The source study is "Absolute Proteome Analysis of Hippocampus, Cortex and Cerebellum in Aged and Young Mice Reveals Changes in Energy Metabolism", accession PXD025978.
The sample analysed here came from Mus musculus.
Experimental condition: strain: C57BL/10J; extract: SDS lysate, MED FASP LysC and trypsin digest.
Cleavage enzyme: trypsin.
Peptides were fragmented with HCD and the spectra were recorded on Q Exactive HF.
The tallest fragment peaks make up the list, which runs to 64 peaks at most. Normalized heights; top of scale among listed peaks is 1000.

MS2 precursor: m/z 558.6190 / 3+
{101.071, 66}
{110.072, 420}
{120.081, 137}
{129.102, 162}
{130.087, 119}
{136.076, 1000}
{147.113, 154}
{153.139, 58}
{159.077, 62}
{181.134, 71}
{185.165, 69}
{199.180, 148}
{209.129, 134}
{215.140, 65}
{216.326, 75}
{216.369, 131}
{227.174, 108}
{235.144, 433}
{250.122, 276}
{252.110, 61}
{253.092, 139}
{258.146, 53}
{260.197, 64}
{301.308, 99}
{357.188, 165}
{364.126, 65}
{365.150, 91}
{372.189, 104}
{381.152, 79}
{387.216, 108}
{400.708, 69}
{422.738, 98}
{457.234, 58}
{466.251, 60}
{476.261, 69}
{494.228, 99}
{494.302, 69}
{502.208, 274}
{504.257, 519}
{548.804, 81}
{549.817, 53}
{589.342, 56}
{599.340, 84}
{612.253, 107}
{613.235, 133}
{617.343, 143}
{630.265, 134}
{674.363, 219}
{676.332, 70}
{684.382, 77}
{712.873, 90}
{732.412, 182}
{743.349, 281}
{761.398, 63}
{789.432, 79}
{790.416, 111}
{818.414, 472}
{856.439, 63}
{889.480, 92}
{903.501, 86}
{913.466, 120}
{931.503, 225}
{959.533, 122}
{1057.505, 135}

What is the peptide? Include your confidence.
RAEFLGSGLLQHDCK
Confidence: almost certain, 99%

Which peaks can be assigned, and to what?
ion	m/z
Q immonium	101.071
H immonium	110.072
F immonium	120.081
y1-18	129.102
y1-17	130.087
y1	147.113
LL-28 internal	199.180
LL internal	227.174
y2	250.122
HD internal	253.092
LGS internal	258.146
b3	357.188
y3	365.150
b7-18^2	372.189
QHD internal	381.152
b8-18^2	400.708
y8^2	457.234
b9^2	466.251
a4	476.261
y4	502.208
b4	504.257
a5	589.342
b5-18	599.340
y5-18	612.253
y5-17	613.235
b5	617.343
y5	630.265
b6	674.363
b13^2	712.873
y6	743.349
b7	761.398
a8	790.416
b8	818.414
y7	856.439
a9	903.501
y8	913.466
b9	931.503
y10	1057.505